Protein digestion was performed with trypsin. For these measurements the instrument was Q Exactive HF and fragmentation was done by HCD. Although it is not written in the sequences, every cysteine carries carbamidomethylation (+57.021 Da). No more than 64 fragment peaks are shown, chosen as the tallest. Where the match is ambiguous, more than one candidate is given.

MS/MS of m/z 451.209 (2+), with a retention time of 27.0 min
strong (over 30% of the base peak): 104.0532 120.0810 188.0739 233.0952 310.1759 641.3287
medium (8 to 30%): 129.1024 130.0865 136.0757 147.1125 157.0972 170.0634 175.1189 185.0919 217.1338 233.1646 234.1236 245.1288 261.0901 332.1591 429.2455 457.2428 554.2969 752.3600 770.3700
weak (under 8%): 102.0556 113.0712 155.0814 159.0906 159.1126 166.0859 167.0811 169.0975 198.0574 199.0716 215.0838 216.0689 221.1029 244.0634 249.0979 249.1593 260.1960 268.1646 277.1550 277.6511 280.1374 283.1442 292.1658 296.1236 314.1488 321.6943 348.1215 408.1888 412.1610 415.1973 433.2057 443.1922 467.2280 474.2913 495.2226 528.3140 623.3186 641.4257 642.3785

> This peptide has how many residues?
Residue count: 7.

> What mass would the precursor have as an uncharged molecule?
First m/z − 1.00728, then × 2: 900.403 Da.

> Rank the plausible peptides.
MESPFYK - high

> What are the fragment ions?
imm M 104.0532
a2 233.0952
y2 310.1759
imm F 120.0810
y5 641.3287
y4 554.2969
y1 147.1125
y1-18 129.1024
b2 261.0901
y6 770.3700
int(SPF) 332.1591
int(PF) 245.1288
int(PF-28) 217.1338
y1-17 130.0865
imm Y 136.0757
int(SP) 185.0919
y6-18 752.3600
y3 457.2428
int(SP-28) 157.0972
y5-18 623.3186
int(PFY) 408.1888
int(SPF-18) 314.1488
int(SPFY) 495.2226
y4(2+) 277.6511
b3 348.1215
int(SP-18) 167.0811
imm E 102.0556
y2-18 292.1658

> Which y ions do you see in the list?
y1, y2, y3, y4, y5 and y6.

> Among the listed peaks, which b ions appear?
b2 and b3.

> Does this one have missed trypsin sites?
No, none.

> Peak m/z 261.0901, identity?
That's b2 at m/z 261.0901, in other words the first 2 residues (ME), charge 1+.